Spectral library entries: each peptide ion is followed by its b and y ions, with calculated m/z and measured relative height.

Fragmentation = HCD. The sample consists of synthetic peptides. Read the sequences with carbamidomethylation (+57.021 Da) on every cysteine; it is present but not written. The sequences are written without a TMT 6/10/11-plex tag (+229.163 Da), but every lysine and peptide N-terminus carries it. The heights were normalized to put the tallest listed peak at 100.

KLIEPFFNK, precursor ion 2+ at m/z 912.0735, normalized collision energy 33
376.276   32.0 y(1), 490.319   26.0 y(2), 520.349   2.0 b(5)++, 587.428   58.0 b(1)
593.884   6.0 b(6)++, 637.387   18.0 y(3), 667.418   3.0 b(7)++, 700.512   36.0 b(2)
784.456   5.0 y(4), 813.596   37.0 b(3), 881.508   100.0 y(5), 942.639   89.0 b(4)
1010.551   29.0 y(6), 1123.635   19.0 y(7), 1186.760   10.0 b(6), 1236.719   25.0 y(8)
1333.828   10.0 b(7), 1447.871   8.0 b(8)

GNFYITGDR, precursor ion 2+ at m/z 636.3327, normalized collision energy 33
175.119   100.0 y(1), 287.192   9.0 b(1), 290.146   1.0 y(2), 347.167   6.0 y(3)
401.235   15.0 b(2), 448.215   10.0 y(4), 548.303   36.0 b(3), 561.299   9.0 y(5)
711.366   72.0 b(4), 724.362   11.0 y(6), 824.450   38.0 b(5), 871.431   8.0 y(7)
925.498   14.0 b(6), 982.520   5.0 b(7), 985.474   7.0 y(8), 1097.547   57.0 b(8)

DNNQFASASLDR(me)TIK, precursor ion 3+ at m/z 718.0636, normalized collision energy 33
345.197   23.0 b(1), 376.276   25.0 y(1), 380.766   100.0 y(4)++, 459.240   6.0 b(2)
489.360   17.0 y(2), 494.821   2.0 y(6)++, 573.283   11.0 b(3), 573.856   3.0 y(8)++
590.407   31.0 y(3), 617.372   6.0 y(9)++, 652.890   12.0 y(10)++, 701.342   31.0 b(4)
726.425   14.0 y(11)++, 760.524   5.0 y(4), 781.892   7.0 b(12)++, 790.454   9.0 y(12)++
847.475   10.0 y(13)++, 848.410   13.0 b(5), 888.958   6.0 b(14)++, 904.497   26.0 y(14)++
919.447   12.0 b(6), 1006.479   5.0 b(7), 1077.516   6.0 b(8), 1233.736   3.0 y(9)
1304.774   4.0 y(10), 1392.659   18.0 b(11)

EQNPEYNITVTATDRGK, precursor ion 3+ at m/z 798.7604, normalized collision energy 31
295.203   100.0 y(3)++, 359.213   30.0 b(1), 487.271   20.0 b(2), 601.314   50.0 b(3)
784.436   80.0 y(12)++, 827.410   30.0 b(5), 897.483   70.0 y(14)++, 954.505   30.0 y(15)++
977.558   20.0 y(7), 990.473   10.0 b(6), 1018.534   30.0 y(16)++, 1104.516   20.0 b(7)
1177.674   20.0 y(9), 1805.875   10.0 b(14)

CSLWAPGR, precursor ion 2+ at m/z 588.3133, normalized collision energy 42
175.119   100.0 y(1), 232.140   3.0 y(2), 329.193   18.0 y(3), 390.201   10.0 b(1)
400.230   8.0 y(4), 477.233   18.0 b(2), 586.310   6.0 y(5), 590.317   27.0 b(3)
699.394   2.0 y(6), 776.396   12.0 b(4), 786.426   6.0 y(7), 847.433   6.0 b(5)

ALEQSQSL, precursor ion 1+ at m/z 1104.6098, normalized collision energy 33
219.134   1.0 y(2), 301.207   59.0 b(1), 347.193   2.0 y(3), 414.291   54.0 b(2)
434.225   2.0 y(4), 543.334   100.0 b(3), 562.283   1.0 y(5), 671.393   79.0 b(4)
758.425   44.0 b(5), 886.483   46.0 b(6), 973.515   28.0 b(7)

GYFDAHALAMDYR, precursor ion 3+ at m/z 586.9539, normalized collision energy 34
175.119   17.0 y(1), 338.182   100.0 y(2), 450.255   6.0 b(2), 453.209   2.0 y(3)
460.727   60.0 b(6)++, 488.737   8.0 y(8)++, 496.245   42.0 b(7)++, 524.256   6.0 y(9)++
552.787   14.0 b(8)++, 584.250   6.0 y(4), 588.306   10.0 b(9)++, 597.323   6.0 b(3)
655.287   22.0 y(5), 711.340   16.0 b(11)++, 712.350   70.0 b(4), 768.371   33.0 y(6)
783.387   70.0 b(5), 839.408   45.0 y(7), 976.467   4.0 y(8)

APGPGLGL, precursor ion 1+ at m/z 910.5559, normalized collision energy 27
301.207   21.0 b(1), 398.260   2.0 b(2), 455.282   8.0 b(3), 456.282   12.0 y(5)
513.303   3.0 y(6), 609.356   3.0 b(5), 610.356   100.0 y(7), 722.440   10.0 b(6)
779.461   3.0 b(7)

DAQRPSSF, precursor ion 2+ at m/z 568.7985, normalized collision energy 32
166.086   23.1 y(1), 253.118   20.9 y(2), 345.197   52.7 b(1), 350.701   96.7 b(4)++
416.234   18.7 b(2), 437.203   38.5 y(4), 442.743   13.2 b(6)++, 486.259   41.7 b(7)++
544.293   30.8 b(3), 593.304   8.8 y(5), 700.394   24.2 b(4), 721.363   12.1 y(6)
792.400   100.0 y(7)

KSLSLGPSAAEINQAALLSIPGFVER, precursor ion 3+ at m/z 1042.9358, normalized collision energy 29
175.119   7.0 y(1), 304.162   2.0 y(2), 394.276   1.0 b(3)++, 403.230   3.0 y(3)
437.792   4.0 b(4)++, 494.334   6.0 b(5)++, 522.845   9.0 b(6)++, 571.371   2.0 b(7)++
587.428   4.0 b(1), 607.320   3.0 y(5), 614.887   15.0 b(8)++, 650.405   26.0 b(9)++
674.460   2.0 b(2), 685.924   36.0 b(10)++, 704.373   83.0 y(6), 750.445   100.0 b(11)++
787.544   4.0 b(3), 806.987   39.0 b(12)++, 817.457   17.0 y(7), 864.009   33.0 b(13)++
874.576   7.0 b(4), 904.489   55.0 y(8), 928.038   48.0 b(14)++, 963.557   55.0 b(15)++
987.660   13.0 b(5), 999.075   61.0 b(16)++, 1017.573   48.0 y(9), 1044.682   13.0 b(6)
1055.617   33.0 b(17)++, 1112.159   15.0 b(18)++, 1130.657   35.0 y(10), 1155.675   6.0 b(19)++
1201.694   45.0 y(11), 1212.217   2.0 b(20)++, 1228.767   4.0 b(8), 1272.731   35.0 y(12)
1299.804   7.0 b(9), 1370.841   7.0 b(10), 1400.790   12.0 y(13), 1499.883   13.0 b(11)
1514.833   25.0 y(14), 1612.967   8.0 b(12), 1627.917   8.0 y(15), 1727.010   3.0 b(13)
1756.959   5.0 y(16), 1827.996   3.0 y(17), 1899.033   1.0 y(18)

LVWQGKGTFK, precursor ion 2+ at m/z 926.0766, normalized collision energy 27
343.254   55.0 b(1), 376.276   57.0 y(1), 442.323   100.0 b(2), 523.344   13.0 y(2)
548.350   18.0 y(6)++, 612.379   13.0 y(7)++, 624.392   17.0 y(3), 628.402   32.0 b(3)
681.413   25.0 y(4), 705.419   38.0 y(8)++, 738.442   12.0 b(9)++, 754.953   47.0 y(9)++
756.461   40.0 b(4), 1095.693   35.0 y(6), 1170.740   18.0 b(6), 1223.751   24.0 y(7)
1328.809   16.0 b(8), 1409.831   42.0 y(8), 1508.899   20.0 y(9)

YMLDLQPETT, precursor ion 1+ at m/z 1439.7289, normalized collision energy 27
393.234   2.0 b(1), 447.209   3.0 y(4), 524.274   5.0 b(2), 637.358   7.0 b(3)
752.385   29.0 b(4), 865.469   24.0 b(5), 993.528   100.0 b(6), 1090.580   2.0 b(7)
1219.623   9.0 b(8), 1320.671   9.0 b(9)

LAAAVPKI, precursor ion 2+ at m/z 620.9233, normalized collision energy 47
343.254   52.0 b(1), 414.291   53.0 b(2), 485.328   79.0 b(3), 489.360   11.0 y(2)
555.376   4.0 b(7)++, 556.366   100.0 b(4), 586.413   85.0 y(3), 655.434   24.0 b(5)
685.481   8.0 y(4), 756.518   3.0 y(5), 827.555   1.0 y(6), 898.592   2.0 y(7)